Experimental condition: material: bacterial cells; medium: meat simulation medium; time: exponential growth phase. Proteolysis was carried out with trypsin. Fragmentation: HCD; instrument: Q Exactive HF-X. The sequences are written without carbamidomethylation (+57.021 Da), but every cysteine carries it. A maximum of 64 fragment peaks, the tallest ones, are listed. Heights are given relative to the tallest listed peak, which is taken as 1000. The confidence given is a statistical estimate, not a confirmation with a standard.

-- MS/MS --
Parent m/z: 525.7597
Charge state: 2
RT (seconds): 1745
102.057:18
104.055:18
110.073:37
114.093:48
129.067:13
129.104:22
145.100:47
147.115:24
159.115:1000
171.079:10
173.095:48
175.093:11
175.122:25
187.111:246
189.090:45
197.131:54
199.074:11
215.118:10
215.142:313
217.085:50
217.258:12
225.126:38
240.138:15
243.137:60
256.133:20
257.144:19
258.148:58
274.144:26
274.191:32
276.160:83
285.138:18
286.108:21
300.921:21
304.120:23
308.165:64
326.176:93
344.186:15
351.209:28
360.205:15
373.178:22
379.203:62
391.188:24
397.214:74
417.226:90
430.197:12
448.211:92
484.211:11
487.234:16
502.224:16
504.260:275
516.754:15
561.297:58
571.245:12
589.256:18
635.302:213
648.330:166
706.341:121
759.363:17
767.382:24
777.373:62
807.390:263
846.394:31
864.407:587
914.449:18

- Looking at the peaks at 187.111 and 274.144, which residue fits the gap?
  gap=87.033; residue=serine (S); residue mass=87.032

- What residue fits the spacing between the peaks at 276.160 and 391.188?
  The match is aspartate (D): gap 115.028, residue mass 115.027.

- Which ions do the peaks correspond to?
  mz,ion
147.115,y1
276.160,y2
391.188,y3
448.211,y4
561.297,y5
648.330,y6
777.373,y7
864.407,y8
187.111,b2
274.144,b3
129.104,y1-H2O
258.148,y2-H2O
373.178,y3-H2O
430.197,y4-H2O
759.363,y7-H2O
846.394,y8-H2O
256.133,b3-H2O
159.115,a2
516.754,precursor-H2O++
189.090,SE-CO internal
199.074,SE-H2O internal
217.085,SE internal
286.108,SES-H2O internal
304.120,SES internal
102.057,imm(E)

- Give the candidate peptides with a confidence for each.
  SVSESLGDEK - very high
Likely interfering peptide: EITAMSGGQR, 2+, precursor 525.26. Ions: y1 175.122, b2 243.137, b3 344.186, y3 360.205, y4 417.226, y5 504.260, y6 635.302, y7 706.341, y8 807.390